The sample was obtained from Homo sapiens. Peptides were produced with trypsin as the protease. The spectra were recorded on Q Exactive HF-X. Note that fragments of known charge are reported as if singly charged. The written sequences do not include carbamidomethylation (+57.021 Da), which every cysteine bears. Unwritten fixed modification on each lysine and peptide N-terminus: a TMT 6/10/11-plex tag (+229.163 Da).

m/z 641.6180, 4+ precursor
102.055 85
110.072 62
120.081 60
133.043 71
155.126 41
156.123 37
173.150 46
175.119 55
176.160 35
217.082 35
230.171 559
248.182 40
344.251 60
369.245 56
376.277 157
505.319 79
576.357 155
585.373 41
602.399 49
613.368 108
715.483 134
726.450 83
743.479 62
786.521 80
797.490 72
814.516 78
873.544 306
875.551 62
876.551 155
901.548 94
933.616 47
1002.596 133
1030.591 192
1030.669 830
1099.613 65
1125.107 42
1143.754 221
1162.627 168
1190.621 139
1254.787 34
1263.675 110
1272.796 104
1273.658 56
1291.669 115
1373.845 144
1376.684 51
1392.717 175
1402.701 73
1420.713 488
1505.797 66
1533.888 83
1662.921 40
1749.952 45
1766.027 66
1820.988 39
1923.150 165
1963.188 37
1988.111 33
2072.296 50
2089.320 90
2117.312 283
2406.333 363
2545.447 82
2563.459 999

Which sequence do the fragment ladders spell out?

The precursor m/z of 641.6180 at charge 4+ translates to a neutral mass of 2562.443 Da.

The y ions, taken from the C-terminus, build up from water plus a proton (19.018):
y1 376.277: +357.259 = K(+229.16)
y2 505.319: +129.042 = E
y3 576.357: +71.038 = A
y4 933.616: +357.259 = K(+229.16)
y5 1030.669: +97.053 = P
y6 1143.754: +113.085 = L/I
y7 1272.796: +129.042 = E
y8 1373.845: +101.049 = T
y9 1533.888: +160.043 = C(+57.02)
y10 1662.921: +129.033 = E
y11 1749.952: +87.031 = S
y12 1820.988: +71.036 = A
Interval from the last y ion to the full peptide (MH+): 742.46 = a gap (residues unknown)

The b-ion series, read from the N-terminus, with a start of 1.007 (one proton):
b? 743.479: +742.472 = a gap (residues unknown)
b? 814.516: +71.037 = A
b? 901.548: +87.032 = S
b? 1030.591: +129.043 = E
b? 1190.621: +160.030 = C(+57.02)
b? 1291.669: +101.048 = T
b? 1420.713: +129.044 = E
b? 1988.111: +567.398 = a gap (residues unknown)
From: last b ion; to: whole peptide (MH+ - H2O); difference: 557.33 = a gap (residues unknown)

These singly charged ions give only part of the sequence: {742.472}ASECTELPKAEK. Read L as L or I.

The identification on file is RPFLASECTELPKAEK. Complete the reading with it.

[+229.1629]-RPFL accounts for the 742.472 gap (calc. 742.469).
Total: 2562.445 Da calculated, 2562.443 Da from the precursor.

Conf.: very strong, 99%
Peak labels: 102.06 imm. E, 120.08 imm. F, 133.04 imm. C(cam), 217.08 int. SE, 230.17 cleaved tag, 376.28 y1, 505.32 y2, 576.36 y3, 602.40 a3, 613.37 b3-NH3, 715.48 a4, 726.45 b4-NH3, 743.48 b4, 786.52 a5, 797.49 b5-NH3, 814.52 b5, 901.55 b6, 933.62 y4, 1002.60 a7, 1030.59 b7, 1030.67 y5, 1143.75 y6, 1162.63 a8, 1190.62 b8, 1254.79 y7-H2O, 1263.68 a9, 1272.80 y7, 1273.66 b9-H2O, 1291.67 b9, 1373.85 y8, 1392.72 a10, 1402.70 b10-H2O, 1420.71 b10, 1533.89 y9, 1662.92 y10, 1749.95 y11, 1820.99 y12, 1988.11 b13, 2563.46 parent